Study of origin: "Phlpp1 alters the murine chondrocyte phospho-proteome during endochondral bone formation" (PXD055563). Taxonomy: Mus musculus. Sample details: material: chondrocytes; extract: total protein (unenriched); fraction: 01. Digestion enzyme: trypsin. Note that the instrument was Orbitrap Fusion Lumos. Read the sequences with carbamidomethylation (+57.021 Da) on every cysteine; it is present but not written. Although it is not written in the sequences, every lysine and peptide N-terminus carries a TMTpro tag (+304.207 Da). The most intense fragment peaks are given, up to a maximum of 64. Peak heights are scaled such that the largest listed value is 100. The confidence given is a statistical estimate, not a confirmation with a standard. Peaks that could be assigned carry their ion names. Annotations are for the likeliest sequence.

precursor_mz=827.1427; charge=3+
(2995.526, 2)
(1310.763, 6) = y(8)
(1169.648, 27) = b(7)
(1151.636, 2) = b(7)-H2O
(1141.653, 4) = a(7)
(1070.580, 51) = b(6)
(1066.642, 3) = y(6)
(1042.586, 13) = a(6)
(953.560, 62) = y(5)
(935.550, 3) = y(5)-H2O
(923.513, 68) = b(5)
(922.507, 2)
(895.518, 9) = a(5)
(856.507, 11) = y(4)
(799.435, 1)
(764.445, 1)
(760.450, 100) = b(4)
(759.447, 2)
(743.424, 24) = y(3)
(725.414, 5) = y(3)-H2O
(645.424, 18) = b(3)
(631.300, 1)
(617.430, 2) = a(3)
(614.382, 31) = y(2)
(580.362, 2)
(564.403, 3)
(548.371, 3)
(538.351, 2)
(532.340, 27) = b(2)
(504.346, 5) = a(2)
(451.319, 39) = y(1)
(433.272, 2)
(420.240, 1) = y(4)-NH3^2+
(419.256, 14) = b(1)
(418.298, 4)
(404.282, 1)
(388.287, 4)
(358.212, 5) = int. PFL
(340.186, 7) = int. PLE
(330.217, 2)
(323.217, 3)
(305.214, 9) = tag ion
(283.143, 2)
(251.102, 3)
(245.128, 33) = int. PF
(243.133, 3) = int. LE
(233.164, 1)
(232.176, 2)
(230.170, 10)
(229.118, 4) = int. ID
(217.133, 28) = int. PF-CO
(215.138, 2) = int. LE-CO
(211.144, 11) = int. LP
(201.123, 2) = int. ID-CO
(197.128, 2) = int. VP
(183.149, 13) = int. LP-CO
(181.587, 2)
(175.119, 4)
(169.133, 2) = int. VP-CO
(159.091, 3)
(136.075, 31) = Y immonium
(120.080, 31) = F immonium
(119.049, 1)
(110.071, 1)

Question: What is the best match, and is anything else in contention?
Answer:
- NLIDYFVPFLPLEYK: near certain

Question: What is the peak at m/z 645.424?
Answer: The peak at m/z 645.424 is assigned to b(3), which represents the first 3 residues (NLI), charge 1+.

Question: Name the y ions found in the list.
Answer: y1, y2, y3, y4, y5, y6 and y8.

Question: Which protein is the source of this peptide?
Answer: Torsin-1A (Tor1a, Q9ER39), residues 262 to 276.

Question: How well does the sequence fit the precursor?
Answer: By calculation the m/z is 827.1426, which means an error of +0.1 ppm.